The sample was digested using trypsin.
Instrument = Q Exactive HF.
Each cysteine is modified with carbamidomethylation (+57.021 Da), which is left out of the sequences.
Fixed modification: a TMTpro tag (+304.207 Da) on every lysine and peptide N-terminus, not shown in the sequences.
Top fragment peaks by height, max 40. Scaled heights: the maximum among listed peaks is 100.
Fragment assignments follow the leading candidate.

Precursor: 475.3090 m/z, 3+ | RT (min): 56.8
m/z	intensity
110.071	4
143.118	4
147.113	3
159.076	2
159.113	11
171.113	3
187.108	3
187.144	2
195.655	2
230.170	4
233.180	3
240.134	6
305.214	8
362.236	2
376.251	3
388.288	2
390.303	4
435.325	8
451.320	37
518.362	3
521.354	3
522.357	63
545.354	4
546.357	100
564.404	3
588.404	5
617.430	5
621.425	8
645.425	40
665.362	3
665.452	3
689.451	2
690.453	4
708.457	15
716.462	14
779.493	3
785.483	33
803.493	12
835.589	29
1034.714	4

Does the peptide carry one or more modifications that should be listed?
No.

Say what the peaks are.
m/z 143.118: internal VA-CO
m/z 159.076: internal AS
m/z 159.113: internal SV-CO
m/z 171.113: internal VA
m/z 187.108: internal SV
m/z 305.214: cleaved tag
m/z 390.303: a1
m/z 451.320: y1
m/z 518.362: a2
m/z 522.357: y2
m/z 546.357: b2
m/z 617.430: a3
m/z 621.425: y3
m/z 645.425: b3
m/z 690.453: y4-H2O
m/z 708.457: y4
m/z 716.462: b4
m/z 779.493: y5
m/z 785.483: b5-H2O
m/z 803.493: b5

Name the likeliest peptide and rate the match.
LQVASVAK [0.99]

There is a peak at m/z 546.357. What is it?
The ion at m/z 546.357 is b2, corresponding to the first 2 residues (LQ), charge 1+.

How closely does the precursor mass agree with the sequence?
That is an error of -0.3 ppm, since the calculated m/z is 475.3091.

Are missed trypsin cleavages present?
No missed cleavages.